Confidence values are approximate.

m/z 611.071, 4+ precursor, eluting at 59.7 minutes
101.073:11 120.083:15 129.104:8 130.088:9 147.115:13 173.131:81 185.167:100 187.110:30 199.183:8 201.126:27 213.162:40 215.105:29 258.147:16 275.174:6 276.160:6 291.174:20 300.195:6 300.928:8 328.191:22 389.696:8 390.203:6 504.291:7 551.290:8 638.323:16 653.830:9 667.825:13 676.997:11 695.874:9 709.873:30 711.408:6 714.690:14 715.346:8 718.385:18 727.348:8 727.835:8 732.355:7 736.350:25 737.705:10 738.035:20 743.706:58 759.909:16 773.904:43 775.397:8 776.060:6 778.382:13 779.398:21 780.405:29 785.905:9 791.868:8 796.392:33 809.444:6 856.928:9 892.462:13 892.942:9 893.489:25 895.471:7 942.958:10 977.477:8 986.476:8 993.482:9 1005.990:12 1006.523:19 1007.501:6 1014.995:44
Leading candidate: VLSLGSTALQPLAEQVGTSFQEK with a calcium ion in place of two protons (+37.947 Da) (unlocalised)
Assignment confidence: strong, 90%
Observed mass: 2440.255 Da
Peaks accounted for: 101.07 [Imm-Q], 120.08 [Imm-F], 129.10 [y_1-H2O], 130.09 [y_1-NH3], 147.12 [y_1], 185.17 [a_2], 213.16 [b_2], 258.15 [y_2-H2O], 276.16 [y_2], 300.20 [b_3], 389.70 [y_7-H2O++], 551.29 [y_4], 638.32 [y_5], 711.41 [b_8-H2O], 727.35 [y_13-H2O++], 727.84 [y_13-NH3++], 736.35 [y_13++], 778.38 [y_7-H2O], 791.87 [y_14-NH3++], 796.39 [y_7], 856.93 [y_15++], 895.47 [y_8], 942.96 [y_17++], 977.48 [y_18-H2O++], 986.48 [y_18++], 1005.99 [y_19-H2O++], 1015.00 [y_19++]

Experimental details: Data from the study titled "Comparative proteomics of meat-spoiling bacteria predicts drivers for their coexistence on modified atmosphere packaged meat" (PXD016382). The sample: material: bacterial cells; medium: meat simulation medium; time: exponential growth phase. The proteins had been digested by trypsin. These are HCD spectra acquired on Q Exactive HF-X.